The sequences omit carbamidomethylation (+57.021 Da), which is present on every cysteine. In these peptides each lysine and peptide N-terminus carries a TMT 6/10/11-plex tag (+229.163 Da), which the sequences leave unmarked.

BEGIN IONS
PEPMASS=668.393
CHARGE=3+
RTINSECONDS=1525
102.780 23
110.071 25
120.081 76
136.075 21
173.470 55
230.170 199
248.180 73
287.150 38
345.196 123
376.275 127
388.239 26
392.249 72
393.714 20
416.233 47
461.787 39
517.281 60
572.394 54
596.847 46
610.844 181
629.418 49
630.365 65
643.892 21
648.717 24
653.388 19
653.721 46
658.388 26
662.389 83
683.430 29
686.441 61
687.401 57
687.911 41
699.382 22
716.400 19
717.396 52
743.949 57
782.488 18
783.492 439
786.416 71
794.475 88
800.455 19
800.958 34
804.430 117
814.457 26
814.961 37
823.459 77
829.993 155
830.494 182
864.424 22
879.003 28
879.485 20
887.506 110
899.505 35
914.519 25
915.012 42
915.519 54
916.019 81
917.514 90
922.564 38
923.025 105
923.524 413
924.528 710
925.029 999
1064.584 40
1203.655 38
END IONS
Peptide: DATLSSIFRPGGPVK
Est. probability: 99%
Formula: C85[13C]8H153N21[15N]2O25
Calculated mass: 2002.1617 Da
Explained intensity: 46%
Bonds covered: 13 of 14
Species: Chaetomium thermophilum
Precursor neutral mass: 2002.157 Da
Residues the ladder does not order: P13-V14
Matched peaks:
F immonium 120.081
intact tag 230.170
b1 345.196
y1 376.275
a2 388.239
y6(2+) 392.249
b2 416.233
y7-NH3(2+) 461.787
b3 517.281
y3 572.394
b9(2+) 610.844
y4 629.418
b4 630.365
y10(2+) 643.892
p-H2O(3+) 662.389
y5 686.441
y11(2+) 687.401
b5-H2O 699.382
b5 717.396
y12(2+) 743.949
y6 783.492
b6-H2O 786.416
y13(2+) 794.475
b6 804.430
b14(2+) 814.457
b14(2+) isotope 814.961
y14(2+) 829.993
y14(2+) isotope 830.494
b7-H2O 899.505
b7 917.514
y7-NH3 922.564
b8 1064.584
b9-NH3 1203.655

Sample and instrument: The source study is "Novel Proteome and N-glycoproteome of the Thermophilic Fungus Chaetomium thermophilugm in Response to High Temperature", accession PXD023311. Organism: Thermochaetoides thermophila. Sample conditions: strain: CGMCC 3.17990; material: mycelium; medium: CCM medium; time: 3 days growth; temperature: 30, 50 and 55 °C mixed in one TMT set; fraction: 10. The proteins had been digested by trypsin. Note that the data were acquired on Q Exactive Plus with HCD fragmentation.